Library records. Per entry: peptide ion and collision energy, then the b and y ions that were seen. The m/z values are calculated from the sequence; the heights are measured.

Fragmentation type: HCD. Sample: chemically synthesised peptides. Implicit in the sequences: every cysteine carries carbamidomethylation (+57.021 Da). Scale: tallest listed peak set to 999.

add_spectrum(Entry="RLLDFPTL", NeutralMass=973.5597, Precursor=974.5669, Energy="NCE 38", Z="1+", mz_values=np.array([498.303, 330.202, 383.277, 233.150, 270.192, 645.372]), intensity_values=np.array([999, 100, 100, 60, 60, 60]), label=["b4", "y3", "b3", "y2", "b2", "b5"])

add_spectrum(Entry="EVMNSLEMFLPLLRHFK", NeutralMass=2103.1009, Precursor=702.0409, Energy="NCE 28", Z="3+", mz_values=np.array([938.502, 872.982, 815.961, 715.902, 772.445, 910.562, 229.118, 651.381, 455.785, 585.861, 1023.646, 294.181, 587.341, 1170.715, 700.425, 988.036, 1301.755, 360.159, 431.240, 147.113, 979.505]), intensity_values=np.array([999, 826, 642, 571, 449, 438, 428, 285, 122, 122, 71, 51, 51, 41, 31, 31, 31, 20, 20, 10, 10]), label=["y15++", "y14++", "y13++", "y11++", "y12++", "y7", "b2", "y10++", "y7++", "y9++", "y8", "y2", "y4", "y9", "y5", "y16++", "y10", "b3", "y3", "y1", "b16++"])

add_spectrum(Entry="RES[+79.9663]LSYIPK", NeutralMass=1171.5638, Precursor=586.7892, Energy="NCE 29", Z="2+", mz_values=np.array([244.166, 929.413, 816.329, 147.113, 286.151, 357.250, 653.265, 720.429, 520.313, 566.233, 607.345]), intensity_values=np.array([999, 519, 120, 80, 40, 40, 30, 20, 10, 10, 10]), label=["y2", "b7", "b6", "y1", "b2", "y3", "b5", "y6", "y4", "b4", "y5"])

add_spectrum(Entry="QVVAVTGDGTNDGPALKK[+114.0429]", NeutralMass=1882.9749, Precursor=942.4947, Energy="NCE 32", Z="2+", mz_values=np.array([1387.681, 727.446, 228.134, 398.240, 1286.634, 389.251, 1114.585, 327.203, 1557.787, 1486.750, 670.425, 261.156, 502.335, 842.473, 1229.612, 497.308, 956.516, 828.931, 598.356, 1057.564]), intensity_values=np.array([999, 909, 599, 490, 480, 440, 440, 420, 270, 260, 230, 210, 170, 170, 150, 110, 110, 60, 50, 50]), label=["y13", "y6", "b2", "b4", "y12", "y2", "y10", "b3", "y15", "y14", "y5", "y1", "y3", "y7", "y11", "b5", "y8", "y16++", "b6", "y9"])

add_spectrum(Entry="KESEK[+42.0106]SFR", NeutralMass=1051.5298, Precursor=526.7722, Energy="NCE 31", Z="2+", mz_values=np.array([795.400, 924.442, 579.325, 175.119, 409.219, 708.367, 258.145, 322.187, 345.177, 474.219, 644.325, 878.425]), intensity_values=np.array([999, 839, 140, 100, 100, 90, 80, 30, 20, 20, 20, 10]), label=["y6", "y7", "y4", "y1", "y3", "y5", "b2", "y2", "b3", "b4", "b5", "b7"])

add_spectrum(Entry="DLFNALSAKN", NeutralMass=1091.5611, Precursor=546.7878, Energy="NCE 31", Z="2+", mz_values=np.array([864.457, 229.118, 717.389, 133.061, 419.225, 532.309, 603.346, 261.156, 561.267, 376.187, 432.732, 490.230]), intensity_values=np.array([999, 959, 929, 869, 719, 529, 509, 440, 290, 230, 120, 100]), label=["y8", "b2", "y7", "y1", "y4", "y5", "y6", "y2", "b5", "b3", "y8++", "b4"])

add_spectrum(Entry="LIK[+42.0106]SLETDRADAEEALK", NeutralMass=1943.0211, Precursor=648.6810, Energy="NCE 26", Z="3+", mz_values=np.array([859.434, 774.381, 397.281, 730.865, 227.175, 915.976, 674.323, 609.802, 775.383, 147.113, 260.197, 331.234, 501.764, 660.356, 807.404]), intensity_values=np.array([999, 529, 90, 90, 80, 80, 60, 30, 30, 20, 10, 10, 10, 10, 10]), label=["y15++", "y14++", "b3", "y13++", "b2", "y16++", "y12++", "y11++", "y7", "y1", "y2", "y3", "y9++", "y6", "b14++"])

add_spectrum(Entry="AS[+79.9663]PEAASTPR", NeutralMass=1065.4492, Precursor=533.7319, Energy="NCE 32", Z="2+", mz_values=np.array([602.326, 731.368, 531.289, 460.251, 414.714, 828.421, 272.172, 373.219, 239.043, 175.119, 465.138]), intensity_values=np.array([999, 719, 709, 470, 420, 150, 80, 80, 50, 40, 10]), label=["y6", "y7", "y5", "y4", "y8++", "y8", "y2", "y3", "b2", "y1", "b4"])

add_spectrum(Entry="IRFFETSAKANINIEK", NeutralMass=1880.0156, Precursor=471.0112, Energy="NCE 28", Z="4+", mz_values=np.array([594.833, 544.309, 564.329, 693.372, 147.113, 503.282, 500.793, 801.446, 633.336, 465.274, 417.261, 276.155, 389.239, 270.192, 347.190, 659.354, 576.314, 589.984, 730.409, 397.713, 616.366, 794.420, 929.541, 396.891, 952.489, 1000.579, 308.687, 365.708, 401.227, 441.229, 578.977, 439.905]), intensity_values=np.array([999, 888, 677, 477, 366, 366, 355, 289, 278, 266, 255, 211, 211, 178, 166, 133, 122, 111, 111, 78, 78, 67, 67, 44, 33, 33, 22, 22, 22, 22, 22, 11]), label=["y11++", "y10++", "b4", "b5", "y1", "y4", "y9++", "y7", "b11++", "y8++", "b3", "y2", "y3", "b2", "b5++", "y12++", "b10++", "y15+++", "y6", "b6++", "y5", "b6", "y8", "y11+++", "b8", "y9", "y5++", "y6++", "y7++", "b7++", "b15+++", "y12+++"])